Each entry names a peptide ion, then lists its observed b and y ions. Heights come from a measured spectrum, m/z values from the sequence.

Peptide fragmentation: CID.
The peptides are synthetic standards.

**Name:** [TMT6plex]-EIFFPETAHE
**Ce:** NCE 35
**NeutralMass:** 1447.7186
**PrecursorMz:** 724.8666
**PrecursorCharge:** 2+
#m/e	rel. int.	ion
285.119	240	y2
356.156	50	y3
359.213	80	b1
415.688	10	y7²⁺
457.204	120	y4
472.297	80	b2
489.222	10	y8²⁺
586.247	20	y5
619.365	240	b3
651.340	639	b9²⁺
683.299	310	y6
766.434	679	b4
830.368	70	y7
863.486	20	b5
977.436	70	y8
992.529	320	b6
1090.520	60	y9
1093.577	230	b7
1164.614	999	b8
$$$$

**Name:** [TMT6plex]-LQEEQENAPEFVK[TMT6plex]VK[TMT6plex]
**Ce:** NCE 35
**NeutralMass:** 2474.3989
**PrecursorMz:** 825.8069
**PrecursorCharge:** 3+
#m/e	rel. int.	ion
343.254	150	b1
376.276	480	y1
416.805	130	y3²⁺
466.339	60	y4²⁺
471.313	130	b2
475.344	170	y2
539.873	450	y5²⁺
600.355	270	b3
604.394	60	y6²⁺
652.921	999	y7²⁺
688.439	380	y8²⁺
729.398	250	b4
745.461	170	y9²⁺
809.982	270	y10²⁺
832.602	190	y3
857.457	240	b5
874.011	100	y11²⁺
931.670	140	y4
938.533	200	y12²⁺
986.499	230	b6
1001.038	410	b13²⁺
1003.054	160	y13²⁺
1050.573	420	b14²⁺
1067.083	200	y14²⁺
1078.739	90	y5
1100.542	160	b7
1171.579	370	b8
1207.781	80	y6
1304.834	250	y7
1375.871	30	y8
1397.675	70	b10
1489.914	20	y9
1544.743	20	b11
1643.811	20	b12
$$$$

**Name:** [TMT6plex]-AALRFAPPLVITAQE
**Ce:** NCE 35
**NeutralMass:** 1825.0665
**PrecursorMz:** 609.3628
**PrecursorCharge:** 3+
#m/e	rel. int.	ion
276.119	100	y2
301.207	57	b1
347.156	29	y3
430.271	143	b6²⁺
448.204	100	y4
478.798	228	b7²⁺
527.324	71	b8²⁺
561.288	185	y5
583.866	185	b9²⁺
633.400	671	b10²⁺
641.430	29	b4
660.356	43	y6
671.380	14	y12²⁺
689.942	999	b11²⁺
727.922	14	y13²⁺
740.466	557	b12²⁺
763.440	29	y14²⁺
773.440	14	y7
775.985	442	b13²⁺
840.014	557	b14²⁺
870.493	57	y8
967.546	29	y9
$$$$

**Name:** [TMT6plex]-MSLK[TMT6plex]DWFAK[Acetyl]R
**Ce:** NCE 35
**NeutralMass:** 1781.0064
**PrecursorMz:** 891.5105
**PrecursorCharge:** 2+
#m/e	rel. int.	ion
345.224	20	y2
361.211	30	b1
416.262	30	y3
448.243	40	b2
517.309	110	b5²⁺
561.327	30	b3
563.330	40	y4
610.349	20	b6²⁺
611.351	20	y7²⁺
667.893	30	y8²⁺
683.883	30	b7²⁺
711.409	80	y9²⁺
719.402	80	b8²⁺
749.409	999	y5
804.455	210	b9²⁺
864.436	100	y6
918.585	70	b4
1033.612	949	b5
1219.691	30	b6
1221.694	40	y7
1334.778	20	y8
1366.759	20	b7
1421.810	60	y9
1437.797	30	b8
1607.902	70	b9
$$$$

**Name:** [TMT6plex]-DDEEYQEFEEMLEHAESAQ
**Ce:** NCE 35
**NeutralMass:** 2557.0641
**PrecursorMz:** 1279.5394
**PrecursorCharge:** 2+
#m/e	rel. int.	ion
460.224	120	b2
505.225	10	y5
589.267	90	b3
642.284	90	y6
718.309	130	b4
771.327	60	y7
881.373	140	b5
884.411	40	y8
1009.431	220	b6
1015.451	90	y9
1027.430	470	b14²⁺
1049.931	10	y17²⁺
1062.949	509	b15²⁺
1107.444	10	y18²⁺
1127.470	999	b16²⁺
1138.474	340	b7
1144.494	110	y10
1170.986	350	b17²⁺
1206.505	240	b18²⁺
1285.542	80	b8
1414.585	170	b9
1420.605	90	y12
1543.627	250	b10
1549.647	60	y13
1674.668	230	b11
1677.706	30	y14
1787.752	260	b12
1840.769	30	y15
1916.795	380	b13
1969.812	20	y16
$$$$